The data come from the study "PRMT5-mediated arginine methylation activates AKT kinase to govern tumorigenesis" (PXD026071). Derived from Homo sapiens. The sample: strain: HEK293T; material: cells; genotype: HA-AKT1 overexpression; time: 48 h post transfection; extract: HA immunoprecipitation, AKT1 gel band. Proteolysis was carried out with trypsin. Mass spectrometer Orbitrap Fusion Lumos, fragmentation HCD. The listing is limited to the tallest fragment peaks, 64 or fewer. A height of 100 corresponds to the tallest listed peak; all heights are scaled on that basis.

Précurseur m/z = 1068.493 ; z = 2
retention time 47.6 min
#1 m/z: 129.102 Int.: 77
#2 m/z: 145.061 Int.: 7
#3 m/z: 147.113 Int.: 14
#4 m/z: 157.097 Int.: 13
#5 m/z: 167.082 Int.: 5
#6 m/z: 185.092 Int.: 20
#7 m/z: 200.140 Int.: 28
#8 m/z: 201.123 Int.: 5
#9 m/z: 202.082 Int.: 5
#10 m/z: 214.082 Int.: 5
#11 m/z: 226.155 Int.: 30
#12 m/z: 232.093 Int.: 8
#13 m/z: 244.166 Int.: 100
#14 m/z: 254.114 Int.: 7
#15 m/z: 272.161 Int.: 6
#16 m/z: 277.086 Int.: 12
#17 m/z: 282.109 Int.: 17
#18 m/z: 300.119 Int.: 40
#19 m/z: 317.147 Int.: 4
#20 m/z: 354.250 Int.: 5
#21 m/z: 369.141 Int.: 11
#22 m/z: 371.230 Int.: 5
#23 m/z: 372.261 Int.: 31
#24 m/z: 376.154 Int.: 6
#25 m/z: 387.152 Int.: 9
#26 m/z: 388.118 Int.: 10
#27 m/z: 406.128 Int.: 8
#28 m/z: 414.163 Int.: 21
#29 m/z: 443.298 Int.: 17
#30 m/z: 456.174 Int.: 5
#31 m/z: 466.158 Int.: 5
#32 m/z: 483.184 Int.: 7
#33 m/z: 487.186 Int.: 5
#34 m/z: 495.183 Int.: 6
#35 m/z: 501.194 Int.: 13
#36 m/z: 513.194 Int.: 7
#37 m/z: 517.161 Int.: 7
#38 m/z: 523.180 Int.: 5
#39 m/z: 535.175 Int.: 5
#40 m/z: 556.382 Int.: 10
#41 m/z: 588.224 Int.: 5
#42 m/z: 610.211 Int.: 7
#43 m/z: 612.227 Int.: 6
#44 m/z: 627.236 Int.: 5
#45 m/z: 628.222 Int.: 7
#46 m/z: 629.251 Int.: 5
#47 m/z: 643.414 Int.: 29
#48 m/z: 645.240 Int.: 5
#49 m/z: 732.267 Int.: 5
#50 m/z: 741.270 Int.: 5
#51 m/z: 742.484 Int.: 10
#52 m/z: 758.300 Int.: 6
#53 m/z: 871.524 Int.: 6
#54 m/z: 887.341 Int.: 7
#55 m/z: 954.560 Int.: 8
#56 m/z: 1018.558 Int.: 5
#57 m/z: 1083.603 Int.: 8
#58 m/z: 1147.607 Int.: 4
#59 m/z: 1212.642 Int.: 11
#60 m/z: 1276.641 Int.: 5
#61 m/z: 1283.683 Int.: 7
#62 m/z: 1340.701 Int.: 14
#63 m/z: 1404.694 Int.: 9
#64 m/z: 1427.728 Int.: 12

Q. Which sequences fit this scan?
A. SGSPSDNSGAEEM(+15.99)EVSLAKPK
Reliability: very high
Runners-up: none close

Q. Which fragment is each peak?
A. 129.102 is y1-H2O, 145.061 is b2, 147.113 is y1, 214.082 is b3-H2O, 226.155 is y2-H2O, 232.093 is b3, 244.166 is y2, 272.161 is int(SLA), 282.109 is int(PSD-H2O), 300.119 is int(PSD), 354.250 is y3-H2O, 371.230 is int(VSLA), 372.261 is y3, 376.154 is int(M(+15.99)EV), 387.152 is int(SPSD), 388.118 is int(EEM(+15.99)-H2O), 406.128 is int(EEM(+15.99)), 414.163 is int(PSDN), 443.298 is y4, 501.194 is int(PSDNS), 513.194 is b6-H2O, 535.175 is int(EEM(+15.99)E), 556.382 is y5, 627.236 is b7-H2O, 628.222 is b7-NH3, 643.414 is y6, 742.484 is y7, 871.524 is y8, 954.560 is y9-CH4SO, 1018.558 is y9, 1083.603 is y10-CH4SO, 1147.607 is y10, 1212.642 is y11-CH4SO, 1276.641 is y11, 1283.683 is y12-CH4SO, 1340.701 is y13-CH4SO, 1404.694 is y13

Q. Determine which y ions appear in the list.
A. y1, y2, y3, y4, y5, y6, y7, y8, y9, y10, y11 and y13.

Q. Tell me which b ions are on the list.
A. b2 and b3.

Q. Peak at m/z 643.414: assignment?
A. Peak m/z 643.414 -> y6: the last 6 residues (SLAKPK), charge 1+.

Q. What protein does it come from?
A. RAC-alpha serine/threonine-protein kinase (AKT1, P31749), residues 122 to 142.